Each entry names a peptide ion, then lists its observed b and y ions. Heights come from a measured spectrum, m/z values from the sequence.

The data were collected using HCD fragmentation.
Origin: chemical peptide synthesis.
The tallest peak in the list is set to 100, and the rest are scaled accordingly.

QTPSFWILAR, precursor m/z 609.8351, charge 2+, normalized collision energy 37
175.119 (20) [y1] | 230.114 (10) [b2] | 246.156 (7) [y2] |
359.240 (17) [y3] | 472.324 (27) [y4] | 495.282 (3) [y8^2+] |
658.404 (42) [y5] | 805.472 (26) [y6] | 892.504 (37) [y7] |
973.514 (1) [b8] | 989.557 (100) [y8] | 1090.604 (2) [y9]

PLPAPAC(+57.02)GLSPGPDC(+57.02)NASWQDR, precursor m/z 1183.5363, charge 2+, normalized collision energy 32
175.119 (21) [y1] | 211.144 (25) [b2] | 308.197 (12) [b3] |
379.234 (21) [b4] | 604.284 (4) [y4] | 691.316 (8) [y5] |
876.396 (4) [y7] | 964.492 (12) [b10] | 994.423 (46) [y18^2+] |
1029.941 (8) [y19^2+] | 1036.427 (17) [y8] | 1078.468 (54) [y20^2+] |
1248.506 (8) [y10] | 1305.528 (12) [y11] | 1402.580 (100) [y12] |
1489.612 (42) [y13] | 1602.697 (8) [y14] | 1659.718 (8) [y15] |
1819.749 (8) [y16] | 1987.839 (12) [y18]

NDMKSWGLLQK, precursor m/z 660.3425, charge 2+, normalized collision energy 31
147.113 (27) [y1] | 230.077 (61) [b2] | 275.171 (24) [y2] |
361.118 (27) [b3] | 388.255 (24) [y3] | 480.287 (14) [y8^2+] |
489.213 (2) [b4] | 501.340 (6) [y4] | 545.807 (24) [y9^2+] |
558.361 (25) [y5] | 576.245 (8) [b5] | 603.321 (14) [y10^2+] |
744.440 (28) [y6] | 762.324 (2) [b6] | 819.345 (7) [b7] |
831.472 (100) [y7] | 932.429 (17) [b8] | 959.567 (42) [y8] |
1045.514 (11) [b9] | 1090.608 (16) [y9]

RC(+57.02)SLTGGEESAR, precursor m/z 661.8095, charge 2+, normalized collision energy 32
175.119 (100) [y1] | 246.156 (10) [y2] | 317.139 (9) [b2] |
333.188 (87) [y3] | 404.171 (9) [b3] | 431.198 (11) [b8^2+] |
462.231 (60) [y4] | 495.719 (8) [b9^2+] | 517.255 (23) [b4] |
618.303 (28) [b5] | 675.324 (16) [b6] | 705.316 (29) [y7] |
732.346 (22) [b7] | 806.364 (30) [y8] | 861.388 (86) [b8] |
919.448 (21) [y9] | 990.431 (100) [b9] | 1006.480 (47) [y10] |
1077.463 (32) [b10] | 1148.500 (48) [b11] | 1166.511 (81) [y11]

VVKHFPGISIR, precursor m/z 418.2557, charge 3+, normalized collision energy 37
175.119 (30) [y1] | 199.144 (4) [b2] | 288.203 (7) [y2] |
321.700 (12) [y6^2+] | 327.239 (1) [b3] | 375.235 (34) [y3] |
463.764 (5) [y8^2+] | 464.298 (3) [b4] | 488.319 (14) [y4] |
545.341 (56) [y5] | 611.366 (3) [b5] | 642.393 (100) [y6] |
789.462 (30) [y7] | 926.521 (8) [y8]

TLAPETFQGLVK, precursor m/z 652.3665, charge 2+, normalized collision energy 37
147.113 (24) [y1] | 215.139 (100) [b2] | 246.181 (18) [y2] |
286.176 (10) [b3] | 359.265 (5) [y3] | 416.287 (18) [y4] |
509.782 (19) [y9^2+] | 544.345 (8) [y5] | 691.414 (13) [y6] |
792.461 (28) [y7] | 921.504 (19) [y8] | 1018.557 (26) [y9] |
1089.594 (8) [y10]

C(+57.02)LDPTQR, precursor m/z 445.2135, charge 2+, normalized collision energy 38
175.119 (13) [y1] | 251.143 (5) [y4^2+] | 274.122 (5) [b2] |
303.178 (3) [y2] | 389.149 (6) [b3] | 404.225 (6) [y3] |
501.278 (100) [y4] | 616.305 (14) [y5] | 729.389 (3) [y6]

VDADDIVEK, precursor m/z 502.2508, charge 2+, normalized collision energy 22
147.113 (5) [y1] | 215.103 (64) [b2] | 276.155 (6) [y2] |
286.140 (8) [b3] | 375.224 (5) [y3] | 395.203 (2) [y7^2+] |
401.167 (3) [b4] | 452.717 (1) [y8^2+] | 488.308 (4) [y4] |
516.194 (2) [b5] | 603.335 (10) [y5] | 629.278 (3) [b6] |
718.362 (20) [y6] | 728.346 (1) [b7] | 789.399 (100) [y7] |
857.389 (2) [b8] | 904.426 (67) [y8]

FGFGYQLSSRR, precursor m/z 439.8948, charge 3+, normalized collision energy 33
175.119 (18) [y1] | 205.097 (14) [b2] | 309.688 (1) [y5^2+] |
373.717 (3) [y6^2+] | 455.249 (8) [y7^2+] | 483.759 (46) [y8^2+] |
505.284 (4) [y4] | 557.294 (44) [y9^2+] | 585.804 (100) [y10^2+] |
618.368 (5) [y5] | 746.427 (2) [y6]

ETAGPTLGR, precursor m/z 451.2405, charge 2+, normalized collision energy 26
175.119 (3) [y1] | 231.098 (14) [b2] | 232.140 (42) [y2] |
272.166 (83) [y5^2+] | 300.677 (22) [y6^2+] | 302.135 (2) [b3] |
336.195 (9) [y7^2+] | 345.224 (29) [y3] | 359.156 (2) [b4] |
386.719 (3) [y8^2+] | 446.272 (26) [y4] | 543.325 (100) [y5] |
600.346 (90) [y6] | 671.383 (85) [y7] | 772.431 (3) [y8]